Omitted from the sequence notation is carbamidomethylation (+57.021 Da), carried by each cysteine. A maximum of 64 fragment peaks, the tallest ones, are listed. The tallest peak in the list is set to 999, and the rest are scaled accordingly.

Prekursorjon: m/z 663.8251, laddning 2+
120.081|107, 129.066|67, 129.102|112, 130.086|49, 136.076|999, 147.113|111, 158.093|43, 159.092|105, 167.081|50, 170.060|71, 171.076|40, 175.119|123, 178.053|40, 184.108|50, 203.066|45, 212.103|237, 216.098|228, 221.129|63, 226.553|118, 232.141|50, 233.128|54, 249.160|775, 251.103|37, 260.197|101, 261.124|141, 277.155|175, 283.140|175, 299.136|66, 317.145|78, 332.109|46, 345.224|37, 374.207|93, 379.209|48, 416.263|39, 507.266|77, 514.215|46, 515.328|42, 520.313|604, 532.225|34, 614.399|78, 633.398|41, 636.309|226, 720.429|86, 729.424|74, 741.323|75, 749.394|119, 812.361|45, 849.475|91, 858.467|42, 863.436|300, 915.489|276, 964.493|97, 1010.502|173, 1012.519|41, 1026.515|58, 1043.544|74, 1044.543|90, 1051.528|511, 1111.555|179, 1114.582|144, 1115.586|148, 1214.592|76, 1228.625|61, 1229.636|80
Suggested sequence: TNTFNIEQFGR (confidence 99%)
PTMs: none | Calculated mass: 1325.6364 Da | Intensity explained: 21% | Measured neutral mass: 1325.636 Da | Peptide ends: one end was not made by the enzyme
Ion assignments: {"175.12": "y1 +R", "232.14": "y2 +G", "379.21": "y3 +F", "507.27": "y4 +Q", "636.31": "y5 +E", "749.39": "y6 +I", "863.44": "y7 +N", "1010.50": "y8 +F", "1111.56": "y9 +T", "216.10": "b2 +TN", "317.15": "b3 +T", "158.09": "y1-NH3", "299.14": "b3-H2O", "120.08": "Imm-F"}

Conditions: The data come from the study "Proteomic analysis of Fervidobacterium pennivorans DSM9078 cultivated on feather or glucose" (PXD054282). The sample was obtained from Fervidobacterium pennivorans DSM 9078. The sample: strain: DSM 9078; genome: CP003260. Protease used: trypsin. Data acquired on Orbitrap Exploris 480.